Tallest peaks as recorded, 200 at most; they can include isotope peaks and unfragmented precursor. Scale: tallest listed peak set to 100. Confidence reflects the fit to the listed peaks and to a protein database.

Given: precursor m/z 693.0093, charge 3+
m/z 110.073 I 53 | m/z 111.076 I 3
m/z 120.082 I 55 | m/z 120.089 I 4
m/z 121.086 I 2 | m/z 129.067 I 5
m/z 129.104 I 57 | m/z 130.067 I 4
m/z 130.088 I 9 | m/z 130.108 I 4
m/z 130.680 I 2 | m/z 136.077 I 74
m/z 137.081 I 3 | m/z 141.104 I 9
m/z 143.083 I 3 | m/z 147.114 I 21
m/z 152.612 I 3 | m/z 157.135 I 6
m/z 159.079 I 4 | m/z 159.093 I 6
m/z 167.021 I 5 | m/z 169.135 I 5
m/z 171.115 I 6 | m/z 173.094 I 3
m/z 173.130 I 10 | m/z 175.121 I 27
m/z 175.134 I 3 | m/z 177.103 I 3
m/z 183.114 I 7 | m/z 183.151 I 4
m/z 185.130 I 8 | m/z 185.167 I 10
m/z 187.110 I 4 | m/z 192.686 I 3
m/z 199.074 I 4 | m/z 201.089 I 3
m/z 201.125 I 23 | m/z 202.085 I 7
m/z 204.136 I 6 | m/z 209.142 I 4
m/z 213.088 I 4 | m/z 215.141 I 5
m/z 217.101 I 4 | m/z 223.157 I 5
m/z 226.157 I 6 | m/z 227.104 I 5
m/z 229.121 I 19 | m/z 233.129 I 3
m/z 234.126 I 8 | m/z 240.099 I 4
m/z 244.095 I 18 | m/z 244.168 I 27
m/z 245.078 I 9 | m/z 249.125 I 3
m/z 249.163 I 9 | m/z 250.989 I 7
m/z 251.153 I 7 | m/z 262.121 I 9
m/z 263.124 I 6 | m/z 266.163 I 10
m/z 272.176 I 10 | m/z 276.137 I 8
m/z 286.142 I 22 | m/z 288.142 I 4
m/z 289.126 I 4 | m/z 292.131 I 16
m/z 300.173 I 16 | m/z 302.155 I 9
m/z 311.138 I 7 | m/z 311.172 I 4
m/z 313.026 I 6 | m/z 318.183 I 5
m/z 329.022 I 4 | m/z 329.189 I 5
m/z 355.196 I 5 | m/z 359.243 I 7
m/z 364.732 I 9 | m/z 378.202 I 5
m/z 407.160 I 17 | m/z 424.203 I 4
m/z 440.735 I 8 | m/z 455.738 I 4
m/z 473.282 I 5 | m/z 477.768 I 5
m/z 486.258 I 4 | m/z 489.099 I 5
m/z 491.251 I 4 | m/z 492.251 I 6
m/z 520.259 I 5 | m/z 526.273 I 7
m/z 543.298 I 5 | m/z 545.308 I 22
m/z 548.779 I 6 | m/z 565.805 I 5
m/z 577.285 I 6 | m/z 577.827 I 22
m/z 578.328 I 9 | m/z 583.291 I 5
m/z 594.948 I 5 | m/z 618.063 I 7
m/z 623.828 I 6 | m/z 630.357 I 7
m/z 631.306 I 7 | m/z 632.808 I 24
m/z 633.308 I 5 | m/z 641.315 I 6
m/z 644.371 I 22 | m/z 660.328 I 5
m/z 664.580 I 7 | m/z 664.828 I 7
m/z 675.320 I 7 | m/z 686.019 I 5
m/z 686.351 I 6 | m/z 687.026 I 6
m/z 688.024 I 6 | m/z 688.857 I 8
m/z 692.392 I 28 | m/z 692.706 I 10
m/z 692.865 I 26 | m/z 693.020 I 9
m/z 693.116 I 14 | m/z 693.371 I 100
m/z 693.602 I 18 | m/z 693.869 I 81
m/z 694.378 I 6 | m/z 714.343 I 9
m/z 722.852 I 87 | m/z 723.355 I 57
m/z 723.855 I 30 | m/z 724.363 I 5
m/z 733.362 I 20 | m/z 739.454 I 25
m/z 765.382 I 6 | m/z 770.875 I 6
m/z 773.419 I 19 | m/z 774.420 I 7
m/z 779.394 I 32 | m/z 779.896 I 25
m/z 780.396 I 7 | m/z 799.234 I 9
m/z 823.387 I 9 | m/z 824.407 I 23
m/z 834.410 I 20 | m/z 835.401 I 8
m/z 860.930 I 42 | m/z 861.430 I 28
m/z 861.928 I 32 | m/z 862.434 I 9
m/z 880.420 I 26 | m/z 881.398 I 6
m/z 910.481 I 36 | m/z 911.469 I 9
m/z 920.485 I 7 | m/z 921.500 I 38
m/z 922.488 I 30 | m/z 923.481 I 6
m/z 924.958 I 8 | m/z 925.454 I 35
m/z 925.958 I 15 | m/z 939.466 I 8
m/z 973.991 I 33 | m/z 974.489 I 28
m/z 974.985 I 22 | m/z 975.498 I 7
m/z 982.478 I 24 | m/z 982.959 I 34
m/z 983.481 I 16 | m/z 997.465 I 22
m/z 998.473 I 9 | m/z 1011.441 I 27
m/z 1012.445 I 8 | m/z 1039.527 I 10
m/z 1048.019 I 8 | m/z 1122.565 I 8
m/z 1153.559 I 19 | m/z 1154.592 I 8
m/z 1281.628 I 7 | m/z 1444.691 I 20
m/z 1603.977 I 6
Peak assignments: 175.121: y1+ +R | 359.243: y3+ +AI | 545.308: y5+ +GE | 644.371: y6+ +V | 773.419: y7+ +E | 910.481: y8+ +H | 455.738: y8++ | 1039.527: y9+ +E | 520.259: y9++ | 1153.559: y10+ +N | 577.285: y10++ | 1281.628: y11+ +Q | 641.315: y11++ | 1444.691: y12+ +Y | 722.852: y12++ | 779.394: y13++ +I | 860.930: y14++ +Y | 924.958: y16++ +GA | 982.478: y17++ +D | 229.121: b2+ +ID | 286.142: b3+ +G | 632.808: y11-NH3++ | 714.343: y12-NH3++ | 770.875: y13-NH3++ | 201.125: a2+ | 244.095: internal-DGA | 292.131: internal-GAY | 407.160: internal-DGAY | 110.073: imm(H) | 136.077: imm(Y) | 111.076: imm(H) isotope | 137.081: imm(Y) isotope | 633.308: y11-NH3++ isotope | 723.355: y12++ isotope | 723.855: y12++ 2nd isotope | 774.420: y7+ isotope | 779.896: y13++ isotope | 780.396: y13++ 2nd isotope | 861.430: y14++ isotope | 861.928: y14++ 2nd isotope | 862.434: y14++ 3rd isotope
Hits:
  IDGAYIYQNEHEVGEAIR	confident
Mods: none
Chemical formula: C91H137N25O31
Calculated monoisotopic mass: 2075.9912 Da
Share of listed intensity explained: 37%
Taxon: Homo sapiens
Neutral mass: 2076.006 Da
Residues whose order the peaks leave open: G14-E15, A16-I17

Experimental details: Source species: Homo sapiens. Precursors were fragmented using HCD.